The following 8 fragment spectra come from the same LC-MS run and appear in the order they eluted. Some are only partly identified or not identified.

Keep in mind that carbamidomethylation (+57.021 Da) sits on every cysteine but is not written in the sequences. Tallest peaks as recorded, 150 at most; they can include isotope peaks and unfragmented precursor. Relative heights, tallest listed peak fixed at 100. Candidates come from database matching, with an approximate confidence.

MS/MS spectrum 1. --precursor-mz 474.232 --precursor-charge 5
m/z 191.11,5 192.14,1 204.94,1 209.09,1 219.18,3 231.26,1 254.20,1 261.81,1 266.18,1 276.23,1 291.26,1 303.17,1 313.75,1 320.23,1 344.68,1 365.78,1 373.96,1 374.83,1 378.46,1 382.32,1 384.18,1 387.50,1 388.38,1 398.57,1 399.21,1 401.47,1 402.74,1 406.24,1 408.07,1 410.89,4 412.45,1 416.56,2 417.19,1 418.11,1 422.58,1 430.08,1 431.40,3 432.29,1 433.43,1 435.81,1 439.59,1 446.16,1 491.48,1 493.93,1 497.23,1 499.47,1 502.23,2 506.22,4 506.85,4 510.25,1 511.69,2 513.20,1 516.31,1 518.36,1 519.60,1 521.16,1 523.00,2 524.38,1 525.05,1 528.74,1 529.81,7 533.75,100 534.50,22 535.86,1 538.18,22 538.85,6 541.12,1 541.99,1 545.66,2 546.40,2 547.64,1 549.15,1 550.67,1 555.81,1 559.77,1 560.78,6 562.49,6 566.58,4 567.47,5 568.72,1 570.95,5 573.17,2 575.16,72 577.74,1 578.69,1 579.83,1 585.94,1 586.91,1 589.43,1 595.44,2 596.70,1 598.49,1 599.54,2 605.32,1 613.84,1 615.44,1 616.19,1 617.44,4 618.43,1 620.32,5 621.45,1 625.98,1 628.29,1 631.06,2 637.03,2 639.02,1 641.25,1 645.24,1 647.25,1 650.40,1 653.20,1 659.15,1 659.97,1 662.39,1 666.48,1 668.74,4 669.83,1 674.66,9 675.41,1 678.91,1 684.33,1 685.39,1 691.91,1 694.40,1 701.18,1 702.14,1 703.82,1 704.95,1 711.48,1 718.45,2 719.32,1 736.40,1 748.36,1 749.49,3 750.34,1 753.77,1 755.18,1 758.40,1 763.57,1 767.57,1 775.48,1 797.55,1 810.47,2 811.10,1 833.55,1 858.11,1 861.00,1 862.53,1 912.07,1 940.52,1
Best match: AFQYHSKEQQCVIMAENRK (0.90)
Elemental formula: C101H159N31O31S2 | Monoisotopic mass: 2366.1260 Da | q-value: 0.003
Peak assignments: [(191.11, "a2+"), (219.18, "b2+"), (431.40, "y7++"), (617.44, "y5+"), (618.43, "y5+ isotope"), (674.66, "y16+++")]

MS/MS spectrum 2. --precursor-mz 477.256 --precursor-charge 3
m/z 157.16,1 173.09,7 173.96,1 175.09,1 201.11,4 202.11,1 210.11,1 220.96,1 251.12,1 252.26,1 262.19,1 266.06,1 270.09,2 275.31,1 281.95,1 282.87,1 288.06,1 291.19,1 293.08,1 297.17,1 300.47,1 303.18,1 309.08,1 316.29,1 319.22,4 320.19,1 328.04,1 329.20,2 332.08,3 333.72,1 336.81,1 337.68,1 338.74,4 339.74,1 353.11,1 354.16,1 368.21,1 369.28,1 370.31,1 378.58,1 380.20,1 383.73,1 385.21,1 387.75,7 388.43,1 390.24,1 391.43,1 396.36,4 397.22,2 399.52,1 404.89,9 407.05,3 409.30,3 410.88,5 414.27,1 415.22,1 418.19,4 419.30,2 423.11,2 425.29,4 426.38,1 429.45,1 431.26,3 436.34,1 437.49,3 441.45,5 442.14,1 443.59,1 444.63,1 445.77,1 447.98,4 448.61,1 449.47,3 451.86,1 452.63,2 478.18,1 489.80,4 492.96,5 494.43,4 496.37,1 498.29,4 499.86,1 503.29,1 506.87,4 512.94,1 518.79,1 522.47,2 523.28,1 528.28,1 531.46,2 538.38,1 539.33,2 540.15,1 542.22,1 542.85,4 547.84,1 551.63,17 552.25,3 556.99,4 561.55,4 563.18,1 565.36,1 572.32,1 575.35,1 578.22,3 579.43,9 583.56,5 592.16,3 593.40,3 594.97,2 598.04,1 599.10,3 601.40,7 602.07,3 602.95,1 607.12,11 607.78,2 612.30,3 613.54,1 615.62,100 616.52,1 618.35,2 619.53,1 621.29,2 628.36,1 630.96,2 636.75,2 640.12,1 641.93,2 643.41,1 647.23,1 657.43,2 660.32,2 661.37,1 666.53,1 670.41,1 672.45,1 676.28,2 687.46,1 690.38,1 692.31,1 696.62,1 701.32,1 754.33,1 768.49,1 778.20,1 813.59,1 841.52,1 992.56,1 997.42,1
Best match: SIQNNVREAVSGR (0.99)
Elemental formula: C57H100N22O21 | Monoisotopic mass: 1428.7433 Da | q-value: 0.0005
Peak assignments: [(173.09, "a2+"), (201.11, "b2+"), (319.22, "y3+"), (329.20, "b3+"), (387.75, "y7++"), (404.89, "y11-H2O+++ or y11-NH3+++"), (418.19, "y4+"), (437.49, "y8++"), (494.43, "y9++"), (506.87, "b9++"), (551.63, "y10++"), (607.12, "y11-NH3++"), (615.62, "y11++"), (618.35, "y6+"), (619.53, "y6+ isotope")]

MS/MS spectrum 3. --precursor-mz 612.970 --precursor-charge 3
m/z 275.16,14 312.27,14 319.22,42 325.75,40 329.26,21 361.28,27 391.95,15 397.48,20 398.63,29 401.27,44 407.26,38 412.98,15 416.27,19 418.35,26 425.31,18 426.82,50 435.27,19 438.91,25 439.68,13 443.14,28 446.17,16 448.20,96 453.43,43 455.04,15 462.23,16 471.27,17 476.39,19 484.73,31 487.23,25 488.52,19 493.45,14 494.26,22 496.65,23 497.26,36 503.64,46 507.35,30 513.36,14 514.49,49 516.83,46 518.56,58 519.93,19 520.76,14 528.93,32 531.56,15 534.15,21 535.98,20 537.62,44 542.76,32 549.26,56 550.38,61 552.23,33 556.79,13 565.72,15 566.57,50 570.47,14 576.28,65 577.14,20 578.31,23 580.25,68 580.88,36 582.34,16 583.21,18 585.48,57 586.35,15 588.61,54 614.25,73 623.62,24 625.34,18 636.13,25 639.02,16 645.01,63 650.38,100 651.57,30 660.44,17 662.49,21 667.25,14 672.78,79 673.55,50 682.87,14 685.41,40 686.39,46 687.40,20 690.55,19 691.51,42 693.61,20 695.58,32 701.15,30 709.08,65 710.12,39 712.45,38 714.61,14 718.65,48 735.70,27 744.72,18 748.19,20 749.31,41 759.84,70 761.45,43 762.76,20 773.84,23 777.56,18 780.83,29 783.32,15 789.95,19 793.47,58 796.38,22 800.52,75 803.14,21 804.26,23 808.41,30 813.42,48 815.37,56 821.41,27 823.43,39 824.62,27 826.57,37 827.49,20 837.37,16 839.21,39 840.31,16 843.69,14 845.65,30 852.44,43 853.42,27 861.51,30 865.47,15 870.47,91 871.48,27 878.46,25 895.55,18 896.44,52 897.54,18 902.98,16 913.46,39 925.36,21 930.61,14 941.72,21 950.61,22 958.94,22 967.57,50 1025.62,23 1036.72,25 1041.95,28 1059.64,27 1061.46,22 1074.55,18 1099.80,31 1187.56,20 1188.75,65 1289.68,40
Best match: KLSFFCLAGYTTESGR (0.99)
Elemental formula: C82H125N21O25S | Monoisotopic mass: 1835.8876 Da | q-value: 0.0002
Peak assignments: [(312.27, "b3-NH3+ or b5++"), (319.22, "y3+"), (329.26, "b3+"), (448.20, "y4+"), (471.27, "y9++"), (476.39, "b4+"), (549.26, "y5+"), (645.01, "b11++"), (650.38, "y6+"), (651.57, "y6+ isotope"), (695.58, "b12++"), (759.84, "b13++"), (783.32, "b6+"), (796.38, "y7-NH3+"), (813.42, "y7+"), (870.47, "y8+"), (871.48, "y8+ isotope"), (878.46, "b7-H2O+"), (896.44, "b7+"), (897.54, "b7+ isotope"), (967.57, "b8+"), (1187.56, "b10+")]

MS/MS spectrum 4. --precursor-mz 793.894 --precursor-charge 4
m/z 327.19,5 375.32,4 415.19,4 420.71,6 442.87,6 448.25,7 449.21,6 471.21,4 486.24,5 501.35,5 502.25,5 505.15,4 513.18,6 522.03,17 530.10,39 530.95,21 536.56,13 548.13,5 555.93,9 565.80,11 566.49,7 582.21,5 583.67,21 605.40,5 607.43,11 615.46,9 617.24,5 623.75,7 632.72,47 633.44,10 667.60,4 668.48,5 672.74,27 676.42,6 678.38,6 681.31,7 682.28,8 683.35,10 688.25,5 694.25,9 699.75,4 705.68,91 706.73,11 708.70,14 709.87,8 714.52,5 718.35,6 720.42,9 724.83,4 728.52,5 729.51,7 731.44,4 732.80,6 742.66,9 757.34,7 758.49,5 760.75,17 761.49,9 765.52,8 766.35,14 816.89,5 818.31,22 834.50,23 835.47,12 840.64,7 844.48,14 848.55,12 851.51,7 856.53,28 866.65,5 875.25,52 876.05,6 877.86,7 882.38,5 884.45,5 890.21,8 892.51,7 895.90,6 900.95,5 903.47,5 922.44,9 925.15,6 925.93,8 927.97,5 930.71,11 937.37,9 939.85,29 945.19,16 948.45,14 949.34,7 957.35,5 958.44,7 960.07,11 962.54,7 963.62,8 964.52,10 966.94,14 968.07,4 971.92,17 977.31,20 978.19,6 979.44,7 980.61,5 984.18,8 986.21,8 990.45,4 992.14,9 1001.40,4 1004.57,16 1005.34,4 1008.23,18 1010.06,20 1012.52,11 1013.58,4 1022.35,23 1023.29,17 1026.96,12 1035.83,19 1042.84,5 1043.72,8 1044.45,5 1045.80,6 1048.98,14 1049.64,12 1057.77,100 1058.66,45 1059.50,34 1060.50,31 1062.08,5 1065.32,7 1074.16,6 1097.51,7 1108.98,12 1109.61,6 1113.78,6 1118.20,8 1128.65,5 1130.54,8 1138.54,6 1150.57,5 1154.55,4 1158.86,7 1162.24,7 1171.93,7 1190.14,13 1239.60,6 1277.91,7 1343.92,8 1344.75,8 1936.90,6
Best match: DKICDLLVANNHFAHFFAPQNLTNMNK (0.99)
Elemental formula: C141H214N40O40S2 | Monoisotopic mass: 3171.5382 Da | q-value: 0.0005
Peak assignments: [(530.10, "y9++"), (565.80, "y10++"), (607.43, "y5+"), (632.72, "b16+++"), (705.68, "b18+++"), (720.42, "y6+"), (834.50, "y7+"), (835.47, "y7+ isotope"), (856.53, "b22+++"), (875.25, "b15++"), (948.45, "b16++"), (962.54, "y8+"), (977.31, "y25+++"), (1022.35, "b17++"), (1057.77, "b18++"), (1108.98, "y19++"), (1130.54, "y10+")]

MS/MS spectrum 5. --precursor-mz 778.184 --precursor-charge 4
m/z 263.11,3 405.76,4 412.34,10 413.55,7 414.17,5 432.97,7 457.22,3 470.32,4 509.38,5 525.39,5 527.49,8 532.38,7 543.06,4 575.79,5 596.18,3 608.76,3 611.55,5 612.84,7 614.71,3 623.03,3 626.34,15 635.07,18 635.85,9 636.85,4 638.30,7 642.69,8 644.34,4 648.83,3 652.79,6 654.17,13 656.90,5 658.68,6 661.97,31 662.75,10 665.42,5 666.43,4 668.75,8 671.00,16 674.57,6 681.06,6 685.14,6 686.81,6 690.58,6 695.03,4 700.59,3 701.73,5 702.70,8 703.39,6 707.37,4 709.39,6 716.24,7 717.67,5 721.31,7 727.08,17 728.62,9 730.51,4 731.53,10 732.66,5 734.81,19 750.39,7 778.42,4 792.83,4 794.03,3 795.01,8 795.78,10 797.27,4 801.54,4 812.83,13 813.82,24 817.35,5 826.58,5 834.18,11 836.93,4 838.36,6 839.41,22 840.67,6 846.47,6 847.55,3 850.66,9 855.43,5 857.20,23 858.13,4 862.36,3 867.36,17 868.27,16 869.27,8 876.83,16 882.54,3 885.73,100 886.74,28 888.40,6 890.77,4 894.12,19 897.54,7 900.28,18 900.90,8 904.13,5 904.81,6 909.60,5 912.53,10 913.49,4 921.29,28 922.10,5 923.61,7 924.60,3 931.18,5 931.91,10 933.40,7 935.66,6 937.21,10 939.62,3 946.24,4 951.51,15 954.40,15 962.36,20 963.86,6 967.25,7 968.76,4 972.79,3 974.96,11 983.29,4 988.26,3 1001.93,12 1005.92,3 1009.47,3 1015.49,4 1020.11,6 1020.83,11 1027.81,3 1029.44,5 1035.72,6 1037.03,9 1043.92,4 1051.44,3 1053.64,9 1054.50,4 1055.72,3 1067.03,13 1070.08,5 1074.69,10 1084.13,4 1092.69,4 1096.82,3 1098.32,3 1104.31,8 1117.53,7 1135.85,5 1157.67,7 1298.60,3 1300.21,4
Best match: AVLQLNEEGVDTAGSTGVTLNLTSKPIILR (0.90)
Elemental formula: C135H233N37O46 | Monoisotopic mass: 3108.7030 Da | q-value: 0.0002
Peak assignments: [(412.34, "b4+"), (525.39, "b5+"), (661.97, "b13-H2O++"), (813.82, "y15++"), (826.58, "y7+"), (857.20, "y16++"), (885.73, "y17++"), (897.54, "b8+"), (900.28, "y26+++"), (921.29, "y18++"), (954.40, "b9+"), (1053.64, "b10+"), (1054.50, "b10+ isotope")]

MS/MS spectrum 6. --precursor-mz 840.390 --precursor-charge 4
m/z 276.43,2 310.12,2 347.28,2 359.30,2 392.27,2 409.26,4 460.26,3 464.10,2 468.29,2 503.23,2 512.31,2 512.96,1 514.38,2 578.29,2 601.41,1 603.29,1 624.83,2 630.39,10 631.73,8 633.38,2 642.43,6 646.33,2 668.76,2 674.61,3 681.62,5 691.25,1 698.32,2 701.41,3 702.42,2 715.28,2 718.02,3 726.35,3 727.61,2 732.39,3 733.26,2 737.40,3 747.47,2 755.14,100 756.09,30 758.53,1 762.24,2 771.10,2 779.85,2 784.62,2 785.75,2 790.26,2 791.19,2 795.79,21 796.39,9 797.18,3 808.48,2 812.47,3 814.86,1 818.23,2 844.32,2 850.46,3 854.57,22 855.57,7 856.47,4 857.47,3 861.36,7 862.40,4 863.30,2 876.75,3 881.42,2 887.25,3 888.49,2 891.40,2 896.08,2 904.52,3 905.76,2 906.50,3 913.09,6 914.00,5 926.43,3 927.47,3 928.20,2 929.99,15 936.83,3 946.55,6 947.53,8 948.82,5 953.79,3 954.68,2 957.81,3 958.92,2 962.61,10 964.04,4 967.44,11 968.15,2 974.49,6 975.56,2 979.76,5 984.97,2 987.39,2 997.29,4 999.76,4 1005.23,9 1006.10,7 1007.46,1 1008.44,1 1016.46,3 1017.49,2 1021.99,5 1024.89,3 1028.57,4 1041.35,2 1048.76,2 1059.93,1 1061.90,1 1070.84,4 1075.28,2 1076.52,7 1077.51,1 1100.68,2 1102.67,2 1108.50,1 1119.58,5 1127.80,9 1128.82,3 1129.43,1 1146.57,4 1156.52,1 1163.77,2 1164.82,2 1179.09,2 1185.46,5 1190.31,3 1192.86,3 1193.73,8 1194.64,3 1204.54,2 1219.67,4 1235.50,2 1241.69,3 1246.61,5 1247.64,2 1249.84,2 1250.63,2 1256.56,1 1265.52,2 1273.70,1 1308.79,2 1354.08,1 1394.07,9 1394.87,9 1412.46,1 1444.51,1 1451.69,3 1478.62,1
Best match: IPVVPHNECSEVMSNMVSENMLCAGILGDR (0.99)
Elemental formula: C138H228N40O47S5 | Monoisotopic mass: 3357.5284 Da | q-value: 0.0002
Peak assignments: [(409.26, "b4+"), (460.26, "y4+"), (630.39, "y6+"), (701.41, "y7+"), (861.36, "y8+"), (862.40, "y8+ isotope"), (962.61, "b17++"), (974.49, "y9+"), (975.56, "y9+ isotope"), (1127.80, "b20++"), (1219.67, "y11+"), (1394.07, "b25++")]

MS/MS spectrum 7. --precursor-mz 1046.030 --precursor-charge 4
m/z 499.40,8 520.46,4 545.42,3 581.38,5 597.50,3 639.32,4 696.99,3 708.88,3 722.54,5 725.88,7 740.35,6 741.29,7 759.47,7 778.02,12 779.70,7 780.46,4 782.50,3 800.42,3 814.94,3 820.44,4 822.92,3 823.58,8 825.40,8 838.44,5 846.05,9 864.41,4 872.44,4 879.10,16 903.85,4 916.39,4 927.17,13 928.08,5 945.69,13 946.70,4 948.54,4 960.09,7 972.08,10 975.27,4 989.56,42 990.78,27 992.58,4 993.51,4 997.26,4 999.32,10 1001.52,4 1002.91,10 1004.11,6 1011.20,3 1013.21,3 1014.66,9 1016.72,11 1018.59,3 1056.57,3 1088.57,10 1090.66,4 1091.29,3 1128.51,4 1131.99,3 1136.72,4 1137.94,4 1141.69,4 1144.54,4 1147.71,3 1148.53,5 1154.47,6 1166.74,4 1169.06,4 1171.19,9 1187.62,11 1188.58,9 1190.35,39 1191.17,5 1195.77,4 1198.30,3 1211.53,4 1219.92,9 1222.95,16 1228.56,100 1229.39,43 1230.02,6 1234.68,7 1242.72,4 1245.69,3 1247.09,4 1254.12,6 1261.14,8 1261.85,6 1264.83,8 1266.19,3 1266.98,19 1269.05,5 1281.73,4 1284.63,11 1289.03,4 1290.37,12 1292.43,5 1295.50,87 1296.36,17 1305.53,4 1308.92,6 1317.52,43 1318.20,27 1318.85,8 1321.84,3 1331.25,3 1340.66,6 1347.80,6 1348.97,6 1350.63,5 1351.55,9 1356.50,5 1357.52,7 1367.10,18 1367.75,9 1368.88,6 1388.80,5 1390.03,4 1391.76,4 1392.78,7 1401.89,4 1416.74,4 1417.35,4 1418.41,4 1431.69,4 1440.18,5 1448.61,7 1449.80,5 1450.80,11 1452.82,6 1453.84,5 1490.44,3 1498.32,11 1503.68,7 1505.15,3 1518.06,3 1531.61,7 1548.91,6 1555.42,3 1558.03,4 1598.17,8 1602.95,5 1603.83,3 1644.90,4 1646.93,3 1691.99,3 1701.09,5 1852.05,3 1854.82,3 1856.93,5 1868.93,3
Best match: LGQSLDCNAEVYVVPWEKKIYPTVNCQPLGMISLMK (0.99)
Elemental formula: C187H298N46O54S4 | Monoisotopic mass: 4180.0869 Da | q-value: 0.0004
Peak assignments: [(499.40, "b5+"), (722.54, "y6+"), (823.58, "b15++"), (989.56, "y9+"), (999.32, "y25+++"), (1088.57, "b10+"), (1187.62, "b11+"), (1188.58, "b11+ isotope"), (1190.35, "y30+++"), (1228.56, "y31+++"), (1317.52, "y22++"), (1350.63, "b12+"), (1367.10, "y23++"), (1391.76, "y12+"), (1548.91, "b14+"), (1852.05, "y16+")]

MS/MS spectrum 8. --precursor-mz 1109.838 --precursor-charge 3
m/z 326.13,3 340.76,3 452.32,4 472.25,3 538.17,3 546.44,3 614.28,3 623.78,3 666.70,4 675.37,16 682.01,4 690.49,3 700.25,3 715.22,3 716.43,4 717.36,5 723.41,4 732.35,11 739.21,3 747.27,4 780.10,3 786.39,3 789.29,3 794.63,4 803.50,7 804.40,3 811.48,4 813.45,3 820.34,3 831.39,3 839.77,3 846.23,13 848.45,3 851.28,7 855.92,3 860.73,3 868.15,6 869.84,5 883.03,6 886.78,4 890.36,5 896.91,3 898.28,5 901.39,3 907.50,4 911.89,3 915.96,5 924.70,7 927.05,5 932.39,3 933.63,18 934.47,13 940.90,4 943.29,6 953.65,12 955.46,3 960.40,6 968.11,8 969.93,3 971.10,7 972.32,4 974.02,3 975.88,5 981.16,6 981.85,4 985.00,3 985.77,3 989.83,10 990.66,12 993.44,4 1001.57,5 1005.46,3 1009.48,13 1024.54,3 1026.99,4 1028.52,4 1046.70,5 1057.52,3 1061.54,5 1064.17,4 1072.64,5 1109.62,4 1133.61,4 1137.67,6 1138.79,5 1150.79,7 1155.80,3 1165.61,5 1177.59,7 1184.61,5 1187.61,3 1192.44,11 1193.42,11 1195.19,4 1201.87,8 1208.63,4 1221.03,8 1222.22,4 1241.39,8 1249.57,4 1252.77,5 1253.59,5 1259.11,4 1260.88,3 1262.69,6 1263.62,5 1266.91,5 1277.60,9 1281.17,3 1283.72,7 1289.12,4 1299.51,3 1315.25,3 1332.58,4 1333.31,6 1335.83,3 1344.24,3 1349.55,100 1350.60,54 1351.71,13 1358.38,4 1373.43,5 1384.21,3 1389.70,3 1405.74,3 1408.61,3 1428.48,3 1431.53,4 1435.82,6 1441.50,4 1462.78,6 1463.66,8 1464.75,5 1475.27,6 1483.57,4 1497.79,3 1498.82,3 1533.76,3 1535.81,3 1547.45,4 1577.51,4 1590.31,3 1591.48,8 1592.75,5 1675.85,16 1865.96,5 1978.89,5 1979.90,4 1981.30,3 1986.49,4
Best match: KDDIMLDEGM[Oxidation]LQSLMELPDQYNYGMYAK (0.80); KDDIMLDEGMLQSLM[Oxidation]ELPDQYNYGMYAK (0.10)
Same sequence; the site is what is uncertain.
Peak assignments for the leading candidate: [(472.25, "b4+"), (675.37, "y11++"), (716.43, "b6+"), (732.35, "y6+"), (831.39, "b7+"), (846.23, "y7+"), (933.63, "b16++"), (953.65, "y16-NH3++"), (960.40, "b8+"), (989.83, "b17++"), (1009.48, "y8+"), (1184.61, "y20++"), (1277.60, "b11+"), (1332.58, "y11-NH3+"), (1349.55, "y11+"), (1350.60, "y11+ isotope"), (1408.61, "b24++"), (1978.89, "b17+"), (1979.90, "b17+ isotope")]

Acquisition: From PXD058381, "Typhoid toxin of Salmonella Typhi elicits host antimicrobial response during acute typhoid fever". Material from Homo sapiens was analysed. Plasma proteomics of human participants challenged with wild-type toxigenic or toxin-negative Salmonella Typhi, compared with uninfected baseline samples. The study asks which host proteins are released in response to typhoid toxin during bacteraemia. Plasma immunodepleted of 14 abundant proteins (MARS-14), acetone precipitated, S-Trap trypsin digestion; nanoLC (125 min gradient, C18) on Orbitrap Elite, label-free quantification with MaxQuant. Experimental condition: material: blood plasma, immunodepleted of 14 abundant proteins. Proteolysis: trypsin. Fragmentation by CID; spectra measured on LTQ Orbitrap Elite. Low-resolution MS/MS; allow 0.5 m/z on fragment masses.